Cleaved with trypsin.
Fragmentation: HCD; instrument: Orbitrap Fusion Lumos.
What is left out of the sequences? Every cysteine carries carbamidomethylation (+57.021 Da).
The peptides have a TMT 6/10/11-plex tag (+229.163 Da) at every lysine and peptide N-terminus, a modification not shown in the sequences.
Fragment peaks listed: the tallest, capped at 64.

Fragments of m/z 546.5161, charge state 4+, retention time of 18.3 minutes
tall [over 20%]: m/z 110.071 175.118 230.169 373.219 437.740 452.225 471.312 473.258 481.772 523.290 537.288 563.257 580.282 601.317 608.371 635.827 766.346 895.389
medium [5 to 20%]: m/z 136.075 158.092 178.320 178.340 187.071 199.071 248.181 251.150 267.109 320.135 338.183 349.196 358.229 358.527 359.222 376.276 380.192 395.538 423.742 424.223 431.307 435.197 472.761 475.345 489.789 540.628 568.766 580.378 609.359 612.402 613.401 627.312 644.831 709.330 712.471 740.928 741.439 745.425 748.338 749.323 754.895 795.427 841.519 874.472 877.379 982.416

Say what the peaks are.
| m/z | ion |
|---|---|
| 175.118 | y1 |
| 338.183 | y2 |
| 452.225 | y3 |
| 580.282 | y4 |
| 709.330 | y5 |
| 766.346 | y6 |
| 895.389 | y7 |
| 982.416 | y8 |
| 358.229 | b1 |
| 471.312 | b2 |
| 608.371 | b3 |
| 745.425 | b4 |
| 373.219 | b4 2+ |
| 874.472 | b5 |
| 437.740 | b5 2+ |
| 473.258 | b6 2+ |
| 537.288 | b7 2+ |
| 358.527 | b7 3+ |
| 601.317 | b8 2+ |
| 644.831 | b9 2+ |
| 158.092 | y1-NH3 |
| 435.197 | y3-NH3 |
| 563.257 | y4-NH3 |
| 748.338 | y6-H2O |
| 749.323 | y6-NH3 |
| 877.379 | y7-H2O |
| 635.827 | b9-H2O 2+ |
| 580.378 | a3 |
| 187.071 | internal EG |
| 251.150 | internal LH |
| 267.109 | internal HE |
| 110.071 | immonium H |
| 136.075 | immonium Y |
| 230.169 | intact tag |

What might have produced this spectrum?
QLHHEAQQSEGEQNYR (prob. 99%)